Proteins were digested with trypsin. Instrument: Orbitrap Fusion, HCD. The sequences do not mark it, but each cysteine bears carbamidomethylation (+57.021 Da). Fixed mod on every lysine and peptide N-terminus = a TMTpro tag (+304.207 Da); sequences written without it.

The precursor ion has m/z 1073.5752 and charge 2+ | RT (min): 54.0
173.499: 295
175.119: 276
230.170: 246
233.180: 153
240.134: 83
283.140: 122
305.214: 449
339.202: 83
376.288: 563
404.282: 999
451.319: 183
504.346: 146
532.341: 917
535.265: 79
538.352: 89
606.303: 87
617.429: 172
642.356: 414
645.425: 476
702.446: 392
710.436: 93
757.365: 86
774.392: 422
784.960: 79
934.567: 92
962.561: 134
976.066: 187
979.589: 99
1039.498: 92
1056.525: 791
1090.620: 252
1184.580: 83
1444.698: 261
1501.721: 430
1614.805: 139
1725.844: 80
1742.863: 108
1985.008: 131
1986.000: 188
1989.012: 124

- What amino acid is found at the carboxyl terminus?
  Arginine (R)

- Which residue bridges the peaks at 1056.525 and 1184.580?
  The distance between the peaks is 128.055, which fits the residue mass of glutamine (Q), 128.059.

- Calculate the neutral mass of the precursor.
  Evaluating 2 × (m/z − 1.00728) gives 2145.136 Da.

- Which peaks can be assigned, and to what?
  175.119 y1+; 535.265 y4+; 606.303 y5+; 774.392 y7+; 1056.525 y10+; 1184.580 y11+; 1444.698 y13+; 1501.721 y14+; 1614.805 y15+; 1742.863 y16+; 404.282 b1+; 532.341 b2+; 645.425 b3+; 702.446 b4+; 962.561 b6+; 1090.620 b7+; 757.365 y7-NH3+; 1039.498 y10-NH3+; 1725.844 y16-NH3+; 376.288 a1+; 504.346 a2+; 617.429 a3+; 934.567 a6+; 240.134 internal-PAA; 283.140 internal-QPG; 305.214 tag ion

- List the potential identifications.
  VQLGPYQPGQPAACTVR
Match probability: 99%

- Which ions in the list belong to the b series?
  b1, b2, b3, b4, b6 and b7.